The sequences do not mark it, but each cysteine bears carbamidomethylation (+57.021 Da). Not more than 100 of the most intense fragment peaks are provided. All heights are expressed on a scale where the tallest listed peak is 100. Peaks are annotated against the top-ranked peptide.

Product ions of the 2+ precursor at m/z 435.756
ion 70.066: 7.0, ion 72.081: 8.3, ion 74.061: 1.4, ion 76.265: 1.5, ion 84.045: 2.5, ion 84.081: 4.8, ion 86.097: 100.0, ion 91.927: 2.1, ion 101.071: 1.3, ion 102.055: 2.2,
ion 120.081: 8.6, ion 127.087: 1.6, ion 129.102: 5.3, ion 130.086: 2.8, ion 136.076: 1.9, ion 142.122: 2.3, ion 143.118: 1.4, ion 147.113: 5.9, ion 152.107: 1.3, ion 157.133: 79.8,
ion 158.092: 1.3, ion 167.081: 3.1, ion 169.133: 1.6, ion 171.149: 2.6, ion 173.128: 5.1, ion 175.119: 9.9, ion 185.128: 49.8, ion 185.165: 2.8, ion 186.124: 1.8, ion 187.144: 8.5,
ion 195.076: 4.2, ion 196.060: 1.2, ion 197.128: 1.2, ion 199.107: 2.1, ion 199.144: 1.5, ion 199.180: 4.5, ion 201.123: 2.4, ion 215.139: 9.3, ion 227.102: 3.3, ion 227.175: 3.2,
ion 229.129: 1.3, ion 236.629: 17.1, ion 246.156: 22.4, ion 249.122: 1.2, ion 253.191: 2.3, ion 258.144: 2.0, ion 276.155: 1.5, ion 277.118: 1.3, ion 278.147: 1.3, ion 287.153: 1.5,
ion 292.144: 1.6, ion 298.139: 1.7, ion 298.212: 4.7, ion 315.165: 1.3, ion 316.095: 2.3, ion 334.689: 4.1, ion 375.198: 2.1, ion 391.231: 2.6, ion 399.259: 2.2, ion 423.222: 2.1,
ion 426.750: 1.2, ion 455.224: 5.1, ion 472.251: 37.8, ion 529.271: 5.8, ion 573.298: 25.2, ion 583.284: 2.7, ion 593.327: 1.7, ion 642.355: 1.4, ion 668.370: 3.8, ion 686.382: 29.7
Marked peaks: y1 (175.119) | y2 (246.156) | y3 (375.198) | y4 (472.251) | y4(2+) (236.629) | y5 (573.298) | y5(2+) (287.153) | y6 (686.382) | b2 (185.128) | b3 (298.212) | b4 (399.259) | y1-NH3 (158.092) | y2-NH3 (229.129) | y4-NH3 (455.224) | y5-H2O(2+) (278.147) | y6-H2O (668.370) | y6-H2O(2+) (334.689) | y7-H2O(2+) (391.231) | a2 (157.133) | precursor-H2O(2+) (426.750) | int LT-CO (187.144) | int LT-H2O (197.128) | int TP (199.107) | int LL-CO (199.180) | int LT (215.139) | int PE (227.102) | int LL (227.175) | int PEA (298.139) | Imm-P (70.066) | Imm-T (74.061) | Imm-E-H2O (84.045) | Imm-L/I (86.097) | Imm-E (102.055)
Call: ALLTPEAR
Probability correct: 99%
Modified residues: none
Molecular formula: C38H67N11O12
Theoretical neutral mass: 869.4971 Da
Share of listed intensity explained: 81%
Bonds covered: 6 of 7
Source protein: Probable D-serine dehydratase (dsdA, B5Y6G7)
Position in protein: 137-144
Taxon: Coprothermobacter proteolyticus
Precursor neutral mass: 869.497 Da

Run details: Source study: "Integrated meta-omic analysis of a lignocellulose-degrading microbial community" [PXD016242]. Recorded for this sample: organism: SEM1b microbial consortium (Ruminiclostridium thermocellum, Coprothermobacter proteolyticus, Methanothermobacter thermautotrophicus and others); material: cells from culture; medium: spruce cellulose medium; time: 13 h. Proteins were proteolysed with trypsin. Fragmentation by HCD; spectra measured on Q Exactive.